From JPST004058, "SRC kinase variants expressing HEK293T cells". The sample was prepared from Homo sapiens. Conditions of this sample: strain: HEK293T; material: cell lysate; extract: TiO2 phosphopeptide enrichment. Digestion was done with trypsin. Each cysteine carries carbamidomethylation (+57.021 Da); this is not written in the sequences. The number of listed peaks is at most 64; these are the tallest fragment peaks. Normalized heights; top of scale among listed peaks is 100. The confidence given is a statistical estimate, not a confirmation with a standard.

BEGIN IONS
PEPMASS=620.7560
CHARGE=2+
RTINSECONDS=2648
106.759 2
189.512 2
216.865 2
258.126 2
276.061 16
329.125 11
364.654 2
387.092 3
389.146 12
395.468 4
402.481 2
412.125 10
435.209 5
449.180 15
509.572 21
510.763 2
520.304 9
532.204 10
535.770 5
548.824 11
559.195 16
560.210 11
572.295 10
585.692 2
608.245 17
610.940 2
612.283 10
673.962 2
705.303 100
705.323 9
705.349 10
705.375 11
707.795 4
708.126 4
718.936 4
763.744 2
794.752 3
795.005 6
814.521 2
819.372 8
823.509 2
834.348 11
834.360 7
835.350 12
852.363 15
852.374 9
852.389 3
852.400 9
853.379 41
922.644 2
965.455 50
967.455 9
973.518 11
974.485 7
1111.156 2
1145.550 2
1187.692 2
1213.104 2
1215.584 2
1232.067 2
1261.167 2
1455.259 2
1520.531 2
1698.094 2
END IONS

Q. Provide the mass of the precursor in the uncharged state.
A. Take the m/z, subtract 1.00728, multiply what remains by 2, and you get 1239.497 Da.

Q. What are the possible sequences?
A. DCIFPY(ph)AFK
Confidence: highly likely

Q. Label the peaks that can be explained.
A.
276.061,b(2)
389.146,b(3)
412.125,int(PY(ph)A)
559.195,int(FPY(ph)A)
608.245,y(4)
705.303,y(5)
835.350,y(6)-NH3
852.374,y(6)
965.455,y(7)